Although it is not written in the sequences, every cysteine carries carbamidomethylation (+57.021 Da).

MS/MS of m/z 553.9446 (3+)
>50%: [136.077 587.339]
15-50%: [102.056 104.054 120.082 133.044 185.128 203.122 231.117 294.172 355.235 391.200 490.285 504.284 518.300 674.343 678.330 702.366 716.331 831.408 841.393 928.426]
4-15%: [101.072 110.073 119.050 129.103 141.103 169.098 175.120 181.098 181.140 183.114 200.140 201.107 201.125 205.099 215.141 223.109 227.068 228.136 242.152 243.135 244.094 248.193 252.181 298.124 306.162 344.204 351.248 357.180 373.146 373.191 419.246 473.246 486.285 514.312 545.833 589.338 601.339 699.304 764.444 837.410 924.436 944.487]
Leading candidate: MVIENELEDPAIMR
Est. probability: 99%
Competing matches: none in contention
Mods: none
Theoretical neutral mass: 1658.8008 Da
From protein: Protein PAT1 homolog 1 (PATL1, Q86TB9)
Protein's organism: Homo sapiens
Precursor neutral mass: 1658.812 Da
Identified fragments:
* 175.120 = y1
* 306.162 = y2
* 419.246 = y3
* 490.285 = y4
* 587.339 = y5
* 294.172 = y5^2
* 702.366 = y6
* 831.408 = y7
* 944.487 = y8
* 231.117 = b2
* 344.204 = b3
* 473.246 = b4
* 716.331 = b6
* 699.304 = b6-NH3
* 203.122 = a2
* 357.180 = internal IEN
* 102.056 = imm E
* 104.054 = imm M

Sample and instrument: Organism(s): Homo sapiens. Sample conditions: extract: whole proteome; method: triplex SILAC (light/medium/heavy), basic reversed-phase fractionation, Q Exactive; silac mix: light DMSO, medium lenalidomide 1 uM, heavy lenalidomide 10 uM; fraction: 18. The digest was prepared with trypsin. MS2 fragmentation method: HCD.